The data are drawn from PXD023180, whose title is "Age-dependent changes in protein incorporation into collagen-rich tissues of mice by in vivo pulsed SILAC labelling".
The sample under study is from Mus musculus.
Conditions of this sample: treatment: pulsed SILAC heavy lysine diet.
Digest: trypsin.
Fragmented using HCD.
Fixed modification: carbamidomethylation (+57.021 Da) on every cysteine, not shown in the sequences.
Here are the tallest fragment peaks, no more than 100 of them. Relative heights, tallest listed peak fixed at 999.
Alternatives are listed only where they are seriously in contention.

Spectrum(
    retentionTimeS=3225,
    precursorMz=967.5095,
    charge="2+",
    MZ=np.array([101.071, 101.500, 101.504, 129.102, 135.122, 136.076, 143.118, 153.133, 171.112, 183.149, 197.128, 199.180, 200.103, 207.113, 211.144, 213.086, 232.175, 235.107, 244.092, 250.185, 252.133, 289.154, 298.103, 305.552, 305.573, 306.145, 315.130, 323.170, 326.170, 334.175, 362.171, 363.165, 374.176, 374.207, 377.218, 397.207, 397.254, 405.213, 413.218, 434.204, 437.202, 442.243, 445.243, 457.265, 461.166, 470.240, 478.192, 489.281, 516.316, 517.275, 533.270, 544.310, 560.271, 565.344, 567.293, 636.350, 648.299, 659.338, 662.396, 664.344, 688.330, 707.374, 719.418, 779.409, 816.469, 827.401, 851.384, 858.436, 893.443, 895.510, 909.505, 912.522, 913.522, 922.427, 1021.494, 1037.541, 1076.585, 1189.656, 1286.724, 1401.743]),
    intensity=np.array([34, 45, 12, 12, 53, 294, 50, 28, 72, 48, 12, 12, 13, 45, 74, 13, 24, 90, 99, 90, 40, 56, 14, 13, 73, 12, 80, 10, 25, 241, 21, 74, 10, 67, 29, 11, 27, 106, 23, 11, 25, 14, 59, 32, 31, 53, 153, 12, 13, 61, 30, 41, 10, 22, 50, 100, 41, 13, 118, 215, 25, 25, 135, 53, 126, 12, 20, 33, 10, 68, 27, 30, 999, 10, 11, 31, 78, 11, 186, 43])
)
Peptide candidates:
1) AVYAQDPLYPPGPPAFPK[+6.0201] (0.99)
Calculated mass: 1933.0081 Da | Cleavages seen: 14 of 17 | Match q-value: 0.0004 | Species: Mus musculus | Measured neutral mass: 1933.004 Da | Order taken from the database: A1-V2, P7-L8, P14-A15
Annotated peaks: y1 (153.133), y2 (250.185), y3 (397.254), y5 (565.344), y6 (662.396), y7 (719.418), y8 (816.469), y9 (913.522), y9^2 (457.265), y10 (1076.585), y12 (1286.724), y13 (1401.743), b2 (171.112), b3 (334.175), b4 (405.213), b5 (533.270), b6 (648.299), b8 (858.436), b9 (1021.494), y1-H2O (135.122), y2-H2O (232.175), a2 (143.118), a4 (377.218), PL-CO internal (183.149), AQ internal (200.103), YA-CO internal (207.113), PL internal (211.144), DP internal (213.086), YA internal (235.107), QD internal (244.092), PPG internal (252.133), AQD internal (315.130), GPPA internal (323.170), DPL internal (326.170), YAQ internal (363.165), PLY internal (374.207), PPAF internal (413.218), YAQD internal (478.192), PPGPPA internal (517.275), PGPPAF internal (567.293), immonium Q (101.071), immonium Y (136.076)